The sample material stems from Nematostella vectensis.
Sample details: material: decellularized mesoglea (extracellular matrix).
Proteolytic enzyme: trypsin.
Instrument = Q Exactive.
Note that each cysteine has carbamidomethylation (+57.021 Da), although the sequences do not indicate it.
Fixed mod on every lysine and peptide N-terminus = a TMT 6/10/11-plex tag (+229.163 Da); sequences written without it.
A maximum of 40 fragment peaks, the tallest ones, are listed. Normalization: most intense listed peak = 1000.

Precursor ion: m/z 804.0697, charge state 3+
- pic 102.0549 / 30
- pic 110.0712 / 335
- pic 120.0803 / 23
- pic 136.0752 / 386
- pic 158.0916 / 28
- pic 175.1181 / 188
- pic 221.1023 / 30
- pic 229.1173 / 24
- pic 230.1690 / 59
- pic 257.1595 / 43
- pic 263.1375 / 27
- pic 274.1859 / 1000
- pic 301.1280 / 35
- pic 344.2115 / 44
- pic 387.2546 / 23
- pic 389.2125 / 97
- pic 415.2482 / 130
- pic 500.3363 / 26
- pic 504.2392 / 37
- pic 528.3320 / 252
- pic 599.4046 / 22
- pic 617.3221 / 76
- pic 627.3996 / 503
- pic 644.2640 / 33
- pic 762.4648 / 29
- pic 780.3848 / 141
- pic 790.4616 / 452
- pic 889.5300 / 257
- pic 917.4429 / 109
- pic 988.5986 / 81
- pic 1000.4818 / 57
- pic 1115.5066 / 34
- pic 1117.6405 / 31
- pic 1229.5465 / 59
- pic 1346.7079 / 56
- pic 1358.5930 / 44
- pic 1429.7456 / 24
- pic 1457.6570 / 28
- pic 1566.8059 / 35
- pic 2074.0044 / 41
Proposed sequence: NALVYVVENDM[Oxidation]HYIDDVR
Assignment confidence: 99%
Mods: oxidation on M11
Theoretical neutral mass: 2409.1838 Da
Matched intensity: 97%
Cleavages seen: 16 of 17
Protein match: Dipeptidyl-peptidase IV (NEMVEDRAFT_v1g197301, A7RHS0)
Location: 432-449
Residues whose order the peaks leave open: N9-D10
Labelled peaks:
- pic 102.0549 / 30 imm E
- pic 110.0712 / 335 imm H
- pic 120.0803 / 23 none
- pic 136.0752 / 386 imm Y
- pic 158.0916 / 28 y1-NH3+
- pic 175.1181 / 188 y1+
- pic 221.1023 / 30 none
- pic 229.1173 / 24 VE internal
- pic 230.1690 / 59 cleaved tag
- pic 257.1595 / 43 y2-NH3+
- pic 263.1375 / 27 VY internal
- pic 274.1859 / 1000 y2+
- pic 301.1280 / 35 HY internal
- pic 344.2115 / 44 b1+
- pic 387.2546 / 23 a2+
- pic 389.2125 / 97 y3+
- pic 415.2482 / 130 b2+
- pic 500.3363 / 26 a3+
- pic 504.2392 / 37 y4+
- pic 528.3320 / 252 b3+
- pic 599.4046 / 22 a4+
- pic 617.3221 / 76 y5+
- pic 627.3996 / 503 b4+
- pic 644.2640 / 33 none
- pic 762.4648 / 29 a5+
- pic 780.3848 / 141 y6+
- pic 790.4616 / 452 b5+
- pic 889.5300 / 257 b6+
- pic 917.4429 / 109 y7+
- pic 988.5986 / 81 b7+
- pic 1000.4818 / 57 y8-CH4SO+
- pic 1115.5066 / 34 y9-CH4SO+
- pic 1117.6405 / 31 b8+
- pic 1229.5465 / 59 y10-CH4SO+
- pic 1346.7079 / 56 b10+
- pic 1358.5930 / 44 y11-CH4SO+
- pic 1429.7456 / 24 b11-CH4SO+
- pic 1457.6570 / 28 y12-CH4SO+
- pic 1566.8059 / 35 b12-CH4SO+
- pic 2074.0044 / 41 none